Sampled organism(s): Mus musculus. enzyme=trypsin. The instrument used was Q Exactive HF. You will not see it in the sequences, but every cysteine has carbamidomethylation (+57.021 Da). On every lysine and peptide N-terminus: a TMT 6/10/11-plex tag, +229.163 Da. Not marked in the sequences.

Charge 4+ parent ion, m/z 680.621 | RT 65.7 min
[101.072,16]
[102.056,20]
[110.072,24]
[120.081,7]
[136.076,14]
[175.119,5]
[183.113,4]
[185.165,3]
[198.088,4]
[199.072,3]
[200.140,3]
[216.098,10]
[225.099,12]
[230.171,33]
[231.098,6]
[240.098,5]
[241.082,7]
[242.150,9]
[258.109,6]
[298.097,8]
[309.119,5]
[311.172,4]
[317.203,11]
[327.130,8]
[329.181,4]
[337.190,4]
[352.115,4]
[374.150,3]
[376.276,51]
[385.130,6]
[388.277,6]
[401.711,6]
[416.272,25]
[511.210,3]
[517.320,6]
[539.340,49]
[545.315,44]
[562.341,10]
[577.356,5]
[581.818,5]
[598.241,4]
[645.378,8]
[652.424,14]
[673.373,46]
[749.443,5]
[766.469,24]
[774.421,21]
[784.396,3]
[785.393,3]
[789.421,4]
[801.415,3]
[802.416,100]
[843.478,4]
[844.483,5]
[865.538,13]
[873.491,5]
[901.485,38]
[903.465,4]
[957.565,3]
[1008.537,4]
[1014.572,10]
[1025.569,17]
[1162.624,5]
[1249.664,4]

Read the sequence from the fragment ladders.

The uncharged mass of the precursor at m/z 680.621 (4+) is 2718.455 Da.

For the y series, read from the C-terminus and start from water plus a proton (19.018):
y1 376.276: +357.258 = K(+229.16)
y2 539.340: +163.064 = Y
y3 652.424: +113.084 = L/I
y4 766.469: +114.045 = N
y5 865.538: +99.069 = V
y6 1025.569: +160.031 = C(+57.02)
y7 1162.624: +137.055 = H
y8 1249.664: +87.040 = S
The last y ion falls 1469.80 short of MH+, which corresponds to residues left unassigned

Reading from the N-terminal end, the b series starts at a proton (1.007):
b1 317.203: +316.196 = S with the terminal +229.16
b2 416.272: +99.069 = V
b3 545.315: +129.043 = E
b4 673.373: +128.058 = Q
b5 802.416: +129.043 = E
b6 901.485: +99.069 = V
b7 1014.572: +113.087 = L/I

Between the cleavages of b 1014.572 and y 1249.664, by the precursor mass: 456.23 = residues left unassigned

These singly charged ions give only part of the sequence: SVEQEVL(456.23 Da)SHCVNLYK. Read L as L or I.

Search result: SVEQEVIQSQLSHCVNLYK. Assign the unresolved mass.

- QSQL: calculated 456.233, observed 456.23
Its calculated mass is 2718.442 Da, and the precursor gives 2718.455.

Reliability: confident
Ions assigned:
* 802.416 = b5
* 376.276 = y1
* 539.340 = y2
* 673.373 = b4
* 545.315 = b3
* 901.485 = b6
* 230.171 = intact tag
* 416.272 = b2
* 110.072 = H immonium
* 766.469 = y4
* 774.421 = a5
* 102.056 = E immonium
* 1025.569 = y6
* 101.072 = Q immonium
* 652.424 = y3
* 136.076 = Y immonium
* 865.538 = y5
* 225.099 = SH internal
* 317.203 = b1
* 1014.572 = b7
* 216.098 = QS internal
* 242.150 = IQ internal
* 298.097 = HC internal
* 645.378 = a4
* 517.320 = a3
* 385.130 = SHC internal
* 388.277 = a2
* 258.109 = EQ internal
* 240.098 = EQ-18 internal
* 873.491 = a6
* 1162.624 = y7
* 749.443 = y4-17
* 581.818 = y7^2
* 329.181 = IQS internal
* 1249.664 = y8
* 789.421 = y11^2
* 311.172 = IQS-18 internal
* 1008.537 = y6-17
* 198.088 = QS-18 internal
* 785.393 = b5-17
* 374.150 = CVN internal
* 511.210 = HCVN internal